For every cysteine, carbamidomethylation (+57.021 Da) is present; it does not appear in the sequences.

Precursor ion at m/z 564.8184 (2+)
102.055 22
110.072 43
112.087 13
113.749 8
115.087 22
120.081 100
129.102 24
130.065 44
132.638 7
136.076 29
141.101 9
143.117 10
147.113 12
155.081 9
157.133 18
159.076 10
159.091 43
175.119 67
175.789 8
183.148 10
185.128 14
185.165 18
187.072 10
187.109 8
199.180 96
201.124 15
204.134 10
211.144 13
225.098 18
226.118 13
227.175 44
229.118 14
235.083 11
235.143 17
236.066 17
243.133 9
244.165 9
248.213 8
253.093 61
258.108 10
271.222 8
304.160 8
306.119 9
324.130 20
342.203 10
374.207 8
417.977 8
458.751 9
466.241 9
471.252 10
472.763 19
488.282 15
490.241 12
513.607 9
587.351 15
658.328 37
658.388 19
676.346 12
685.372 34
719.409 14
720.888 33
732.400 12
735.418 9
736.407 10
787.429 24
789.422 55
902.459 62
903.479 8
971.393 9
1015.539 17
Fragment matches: 175.119 is y1 +R, 304.160 is y2 +E, 488.282 is y4 +LA, 587.351 is y5 +V, 658.388 is y6 +A, 787.429 is y7 +E, 902.459 is y8 +D, 1015.539 is y9 +L, 227.175 is b2 +LL, 342.203 is b3 +D, 199.180 is a2, 102.055 is Imm-E, 112.087 is Imm-R-NH3
Top hit: LLDEAVLAER
Probability correct: 99%
Monoisotopic mass: 1127.6186 Da
Mass error: +3.2 ppm
Intensity explained: 28%
Cleavages seen: 8 of 9
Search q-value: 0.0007
Protein: Uncharacterized protein Rv0959 (Rv0959, P9WKN1)
Order not fixed by the main ion series: L7-A8

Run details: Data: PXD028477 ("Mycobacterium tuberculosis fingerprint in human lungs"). Organisms in this study: Homo sapiens and Mycobacterium tuberculosis H37Rv. Recorded for this sample: material: exhaled breath condensate; extract: total protein, trypsin digest. Proteins were subjected to digestion with trypsin. Instrument used: Q Exactive HF-X.